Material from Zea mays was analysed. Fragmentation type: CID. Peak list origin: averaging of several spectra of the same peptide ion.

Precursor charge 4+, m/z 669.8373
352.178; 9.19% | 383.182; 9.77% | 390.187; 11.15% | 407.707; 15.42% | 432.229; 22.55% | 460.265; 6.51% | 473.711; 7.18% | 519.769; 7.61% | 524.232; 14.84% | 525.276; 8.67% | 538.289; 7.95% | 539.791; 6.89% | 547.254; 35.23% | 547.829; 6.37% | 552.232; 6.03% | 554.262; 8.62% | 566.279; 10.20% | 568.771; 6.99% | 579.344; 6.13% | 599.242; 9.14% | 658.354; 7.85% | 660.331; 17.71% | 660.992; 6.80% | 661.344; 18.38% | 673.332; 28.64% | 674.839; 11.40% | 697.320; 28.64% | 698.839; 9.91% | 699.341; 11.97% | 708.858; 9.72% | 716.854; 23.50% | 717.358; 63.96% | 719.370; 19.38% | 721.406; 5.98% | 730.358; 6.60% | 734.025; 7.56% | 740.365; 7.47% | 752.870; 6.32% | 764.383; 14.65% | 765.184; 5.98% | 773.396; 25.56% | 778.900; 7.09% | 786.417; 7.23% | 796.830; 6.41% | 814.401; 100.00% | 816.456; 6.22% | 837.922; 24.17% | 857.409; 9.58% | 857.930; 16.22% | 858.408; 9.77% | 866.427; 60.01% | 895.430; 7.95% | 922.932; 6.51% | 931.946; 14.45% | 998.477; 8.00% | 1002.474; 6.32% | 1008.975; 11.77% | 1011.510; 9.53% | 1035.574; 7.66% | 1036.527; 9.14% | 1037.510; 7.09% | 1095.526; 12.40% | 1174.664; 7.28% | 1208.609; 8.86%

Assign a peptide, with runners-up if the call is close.
EVMHTVPTSILHSLEGMPGLDWAR
Match confidence: 99%

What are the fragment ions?
y3 +WAR: 432.229
y4 +D: 547.254
y5 +L: 660.331
y6 +G: 717.358
y7 +P: 814.401
y7++: 407.707
y9 +GM: 1002.474
b6: 697.320
b8 +PT: 895.430
b10 +SI: 1095.526
b11 +L: 1208.609
b12++ +H: 673.332
b13++ +S: 716.854
b14++ +L: 773.396
b15++ +E: 837.922
b16++ +G: 866.427
b17++ +M: 931.946
b19++ +PG: 1008.975
y6-H2O: 699.341
b14-H2O++: 764.383
b16-H2O++: 857.409
b17-H2O++: 922.932
internal PGLD: 383.182

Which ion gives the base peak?
The peak at m/z 814.401 is the ion y7, which here means the last 7 residues (PGLDWAR), charge 1+.